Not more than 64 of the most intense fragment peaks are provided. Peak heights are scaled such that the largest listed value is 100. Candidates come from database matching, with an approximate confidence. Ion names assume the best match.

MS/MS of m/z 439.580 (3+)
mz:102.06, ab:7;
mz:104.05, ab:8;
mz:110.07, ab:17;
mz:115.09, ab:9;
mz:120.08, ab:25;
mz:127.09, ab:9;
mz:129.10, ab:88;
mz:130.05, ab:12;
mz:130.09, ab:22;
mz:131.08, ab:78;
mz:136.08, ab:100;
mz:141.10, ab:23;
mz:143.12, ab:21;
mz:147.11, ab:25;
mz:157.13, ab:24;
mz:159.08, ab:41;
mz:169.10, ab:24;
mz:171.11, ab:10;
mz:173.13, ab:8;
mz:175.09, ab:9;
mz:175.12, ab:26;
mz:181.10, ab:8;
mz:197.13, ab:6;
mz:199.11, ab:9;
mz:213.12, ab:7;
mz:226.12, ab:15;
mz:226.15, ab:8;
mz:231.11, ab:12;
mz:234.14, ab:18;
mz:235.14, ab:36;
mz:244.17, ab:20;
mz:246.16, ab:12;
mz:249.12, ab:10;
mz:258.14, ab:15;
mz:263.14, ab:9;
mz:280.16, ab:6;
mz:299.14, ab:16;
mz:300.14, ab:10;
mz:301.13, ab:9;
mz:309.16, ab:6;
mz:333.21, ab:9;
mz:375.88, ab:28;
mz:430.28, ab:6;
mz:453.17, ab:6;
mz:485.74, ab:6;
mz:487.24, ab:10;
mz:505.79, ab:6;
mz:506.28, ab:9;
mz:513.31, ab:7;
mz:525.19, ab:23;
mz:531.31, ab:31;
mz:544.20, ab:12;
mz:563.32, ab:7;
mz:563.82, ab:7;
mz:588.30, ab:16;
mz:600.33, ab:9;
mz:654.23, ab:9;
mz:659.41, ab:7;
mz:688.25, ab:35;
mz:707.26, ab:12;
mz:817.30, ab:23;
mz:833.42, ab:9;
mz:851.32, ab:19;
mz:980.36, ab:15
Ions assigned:
| m/z | ion |
|---|---|
| 104.05 | immonium M |
| 129.10 | y1-H2O |
| 130.09 | y1-NH3 |
| 141.10 | a2 |
| 147.11 | y1 |
| 169.10 | b2 |
| 234.14 | y2 |
| 300.14 | b3 |
| 333.21 | y3 |
| 513.31 | y5-H2O |
| 531.31 | y5 |
| 659.41 | y6 |
Interpretation: PAMTSAVKPTVSK (prob. 0.99)
Chemical formula: C57H101N15O18S; Neutral mass: 1315.718 Da

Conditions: Sample from Drosophila melanogaster. Proteins were digested with trypsin. Instrument = Q Exactive; fragmentation = HCD.